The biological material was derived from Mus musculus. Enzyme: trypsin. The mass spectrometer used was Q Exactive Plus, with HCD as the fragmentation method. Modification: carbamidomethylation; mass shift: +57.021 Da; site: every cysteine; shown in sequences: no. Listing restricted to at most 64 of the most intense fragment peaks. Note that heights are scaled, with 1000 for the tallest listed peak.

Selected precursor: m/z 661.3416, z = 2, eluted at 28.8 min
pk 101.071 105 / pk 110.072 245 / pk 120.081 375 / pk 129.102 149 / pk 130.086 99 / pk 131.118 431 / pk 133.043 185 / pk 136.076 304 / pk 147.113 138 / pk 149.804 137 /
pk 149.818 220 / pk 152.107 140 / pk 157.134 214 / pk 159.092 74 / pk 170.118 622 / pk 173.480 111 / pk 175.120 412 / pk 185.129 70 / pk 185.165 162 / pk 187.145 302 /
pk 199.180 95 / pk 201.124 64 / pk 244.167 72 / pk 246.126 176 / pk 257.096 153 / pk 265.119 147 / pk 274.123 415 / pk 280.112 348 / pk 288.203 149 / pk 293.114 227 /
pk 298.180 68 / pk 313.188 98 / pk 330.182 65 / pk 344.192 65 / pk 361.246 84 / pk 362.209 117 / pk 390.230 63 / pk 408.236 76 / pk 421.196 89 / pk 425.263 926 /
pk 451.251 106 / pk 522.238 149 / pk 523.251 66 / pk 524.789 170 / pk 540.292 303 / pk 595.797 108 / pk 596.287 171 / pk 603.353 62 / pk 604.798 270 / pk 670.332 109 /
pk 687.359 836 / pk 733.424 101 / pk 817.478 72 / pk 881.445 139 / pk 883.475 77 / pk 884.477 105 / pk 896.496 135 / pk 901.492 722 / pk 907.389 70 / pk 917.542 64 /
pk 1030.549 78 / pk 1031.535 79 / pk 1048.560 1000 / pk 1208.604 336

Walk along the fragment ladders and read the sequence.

For the precursor at m/z 661.3416 in charge state 2+, the neutral mass is 1320.669 Da.

The y series goes from the C-terminus, and its starting value is water plus a proton (19.018):
y1 175.120: +156.102 = R
y2 288.203: +113.083 = L/I
y3 425.263: +137.060 = H
y4 540.292: +115.029 = D
y5 687.359: +147.067 = F
y? 901.492: +214.133 = a gap (could be L/I + T, in either order)
y? 1048.560: +147.068 = F
y? 1208.604: +160.044 = C(+57.02)
Last y ion to MH+: 113.07 = L/I

Here is the b series, read from the N-terminus and starting from a proton (1.007):
b2 274.123: +273.116 = a gap (could be C(+57.02) + L/I, or S + W, in either order)
b3 421.196: +147.073 = F

Combined: LCF<gap 214.133>FDHLR. These steps give only the mass of each gap. Mass does not tell L from I, so L stands for either.

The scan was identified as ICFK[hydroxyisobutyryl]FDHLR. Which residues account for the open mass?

The gap of 214.133 is K[hydroxyisobutyryl], calculated 214.132.
Total: 1320.665 Da calculated, 1320.669 Da from the precursor.

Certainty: strong, 90%
Fragment matches: 175.120 y1, 288.203 y2, 425.263 y3, 540.292 y4, 687.359 y5, 901.492 y6, 451.251 y6(2+), 1048.560 y7, 524.789 y7(2+), 1208.604 y8, 604.798 y8(2+), 274.123 b2, 421.196 b3, 408.236 y3-NH3, 670.332 y5-NH3, 883.475 y6-H2O, 884.477 y6-NH3, 1030.549 y7-H2O, 1031.535 y7-NH3, 595.797 y8-H2O(2+), 596.287 y8-NH3(2+), 246.126 a2, 362.209 internal FK[hydroxyisobutyryl], 522.238 internal CFK[hydroxyisobutyryl], 110.072 immonium H, 120.081 immonium F, 133.043 immonium C(cam)